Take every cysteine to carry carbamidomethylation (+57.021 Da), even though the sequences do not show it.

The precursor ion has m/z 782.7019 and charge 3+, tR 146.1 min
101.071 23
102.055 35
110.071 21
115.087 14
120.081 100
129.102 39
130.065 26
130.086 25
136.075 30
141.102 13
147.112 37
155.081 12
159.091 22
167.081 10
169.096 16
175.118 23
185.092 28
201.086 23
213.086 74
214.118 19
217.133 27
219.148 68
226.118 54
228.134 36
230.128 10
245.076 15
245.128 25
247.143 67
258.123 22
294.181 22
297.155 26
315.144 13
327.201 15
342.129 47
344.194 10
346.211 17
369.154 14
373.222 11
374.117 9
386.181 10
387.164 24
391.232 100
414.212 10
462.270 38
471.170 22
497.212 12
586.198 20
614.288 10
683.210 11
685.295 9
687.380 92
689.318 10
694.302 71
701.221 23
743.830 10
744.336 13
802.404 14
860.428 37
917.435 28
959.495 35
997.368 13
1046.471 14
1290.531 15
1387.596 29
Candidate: FVVQWAEVPDEEDDPQAPFK (near certain, 99%)
Mods: none; Calculated mass: 2345.0852 Da; Intensity explained: 87%; Cleavages seen: 12 of 19; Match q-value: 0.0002; Observed mass: 2345.084 Da
What each peak is: [(147.112, "y1"), (294.181, "y2"), (391.232, "y3"), (462.270, "y4"), (687.380, "y6"), (344.194, "y6^2"), (802.404, "y7"), (917.435, "y8"), (1046.471, "y9"), (1387.596, "y12"), (694.302, "y12^2"), (743.830, "y13^2"), (247.143, "b2"), (346.211, "b3"), (860.428, "b7"), (959.495, "b8"), (129.102, "y1-H2O"), (130.086, "y1-NH3"), (373.222, "y3-H2O"), (685.295, "y12-H2O^2"), (219.148, "a2"), (141.102, "internal-AP-CO"), (169.096, "internal-AP"), (185.092, "internal-PD-CO"), (201.086, "internal-AE"), (213.086, "internal-PD"), (217.133, "internal-PF-CO"), (226.118, "internal-PQ"), (228.134, "internal-VQ"), (230.128, "internal-WA-CO"), (245.076, "internal-DE"), (245.128, "internal-PF"), (258.123, "internal-WA"), (297.155, "internal-PQA"), (315.144, "internal-QW"), (327.201, "internal-VVQ"), (342.129, "internal-PDE"), (369.154, "internal-WAE-H2O"), (374.117, "internal-DEE"), (386.181, "internal-QWA"), (387.164, "internal-WAE"), (414.212, "internal-VQW"), (471.170, "internal-PDEE"), (586.198, "internal-PDEED"), (701.221, "internal-PDEEDD"), (101.071, "Imm-Q"), (102.055, "Imm-E"), (120.081, "Imm-F"), (159.091, "Imm-W"), (744.336, "y13^2 M+1")]

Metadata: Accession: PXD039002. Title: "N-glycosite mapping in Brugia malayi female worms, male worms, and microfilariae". The biological material was derived from Brugia malayi. The study maps N-linked glycosylation sites across the proteome of the filarial parasite Brugia malayi at three host stages: adult female worms, adult male worms and microfilariae. Tryptic peptides were deglycosylated with PNGase F in 18O water, either without enrichment (total) or after Fbs1-GYR enrichment of N-glycopeptides. Each stage sample was a pooled lysate analysed in technical triplicate. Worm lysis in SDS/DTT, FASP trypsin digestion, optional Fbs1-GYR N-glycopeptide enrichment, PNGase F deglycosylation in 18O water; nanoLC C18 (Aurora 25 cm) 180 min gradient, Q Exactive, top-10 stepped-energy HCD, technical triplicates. The sample: material: whole worms; time: adult male; treatment: PNGase F deglycosylation in 18O water; extract: total tryptic peptides (no enrichment). For digestion, trypsin was used. Instrument | Q Exactive.